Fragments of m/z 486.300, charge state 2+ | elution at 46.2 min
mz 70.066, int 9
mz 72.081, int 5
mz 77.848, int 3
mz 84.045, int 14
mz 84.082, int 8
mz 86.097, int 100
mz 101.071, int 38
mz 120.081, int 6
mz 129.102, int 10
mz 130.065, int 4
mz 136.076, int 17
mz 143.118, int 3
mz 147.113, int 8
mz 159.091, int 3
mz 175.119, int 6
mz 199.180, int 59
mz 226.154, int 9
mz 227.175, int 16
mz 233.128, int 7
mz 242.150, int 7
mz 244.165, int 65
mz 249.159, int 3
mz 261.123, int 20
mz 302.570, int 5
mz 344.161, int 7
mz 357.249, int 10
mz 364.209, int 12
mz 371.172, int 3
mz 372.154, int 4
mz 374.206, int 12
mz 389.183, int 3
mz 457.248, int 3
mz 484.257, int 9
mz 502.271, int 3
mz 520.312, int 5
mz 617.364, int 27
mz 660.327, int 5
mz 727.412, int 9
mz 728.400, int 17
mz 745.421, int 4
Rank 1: LLQPYLPK
How sure: very strong
Formula: C48H78N10O11; Cleavages seen: 6 of 7; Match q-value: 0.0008; Protein match: 26S proteasome regulatory subunit RPN2 (ASPBRDRAFT_605661, A0A1L9UHK3); Precursor neutral mass: 970.585 Da; Order not shown by the fragments: none
Assignments:
- imm. L/I, 86.097
- y2, 244.165
- a2, 199.180
- imm. Q, 101.071
- y5, 617.364
- internal-PY, 261.123
- imm. Y, 136.076
- y6-NH3, 728.400
- b2, 227.175
- imm. Q-NH3, 84.045
- internal-PYL, 374.206
- y1-H2O, 129.102
- y3, 357.249
- y2-H2O, 226.154
- imm. P, 70.066
- imm. K-NH3, 84.082
- y1, 147.113
- internal-PY-CO, 233.128
- internal-LQ, 242.150
- y4, 520.312
- y6, 745.421
- internal-QPY, 389.183

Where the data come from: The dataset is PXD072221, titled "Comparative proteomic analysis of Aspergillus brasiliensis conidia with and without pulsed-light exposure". The sample analysed here came from Aspergillus brasiliensis CBS 101740. Shotgun proteomics compared Aspergillus brasiliensis conidia exposed to a high-fluence pulsed-light treatment (xenon lamp) with untreated conidia, to assess molecular alterations such as oxidative damage. Four biological replicates per condition, label-free. Conditions of this sample: strain: CBS 101740; material: conidia; treatment: untreated control; dose: 0 J/cm2. Proteolysis: trypsin. The mass spectrometer was Q Exactive HF.